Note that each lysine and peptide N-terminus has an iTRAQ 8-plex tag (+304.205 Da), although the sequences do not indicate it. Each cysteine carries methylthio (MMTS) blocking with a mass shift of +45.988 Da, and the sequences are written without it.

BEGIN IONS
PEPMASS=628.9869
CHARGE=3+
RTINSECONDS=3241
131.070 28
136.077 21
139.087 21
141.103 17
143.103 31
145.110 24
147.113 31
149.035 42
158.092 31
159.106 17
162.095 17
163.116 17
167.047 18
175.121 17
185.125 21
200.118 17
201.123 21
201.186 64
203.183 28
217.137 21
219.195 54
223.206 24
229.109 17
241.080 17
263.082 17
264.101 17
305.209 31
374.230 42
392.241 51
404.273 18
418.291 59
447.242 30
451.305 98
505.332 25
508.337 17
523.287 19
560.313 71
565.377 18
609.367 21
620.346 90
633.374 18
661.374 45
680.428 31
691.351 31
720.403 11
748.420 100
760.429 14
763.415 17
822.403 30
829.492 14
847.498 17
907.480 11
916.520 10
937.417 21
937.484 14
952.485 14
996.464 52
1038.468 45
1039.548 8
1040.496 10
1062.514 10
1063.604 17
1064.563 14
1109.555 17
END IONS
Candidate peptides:
* SLDQVTDMMIANSR [confident]
Calculated mass: 1883.9388 Da
Precursor mass error: +0.0 ppm
Share of listed intensity explained: 31%
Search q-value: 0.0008
Observed mass: 1883.939 Da
Order not shown by the fragments: I10-S13
What each peak is:
y1+ +R	175.121
y5+	560.313
y6+ +M	691.351
y7+ +M	822.403
y8+ +D	937.417
y9+ +T	1038.468
b1+ +S	392.241
b2+ +L	505.332
b3+ +D	620.346
b4+ +Q	748.420
b5+ +V	847.498
y1-NH3+	158.092
intact tag	305.209

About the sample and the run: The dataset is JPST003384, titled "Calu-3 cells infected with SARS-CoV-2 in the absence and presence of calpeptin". The specimen is from Homo sapiens. Sample conditions: strain: Calu-3; material: cells. The digesting enzyme was trypsin. Spectra were acquired on TripleTOF 5600.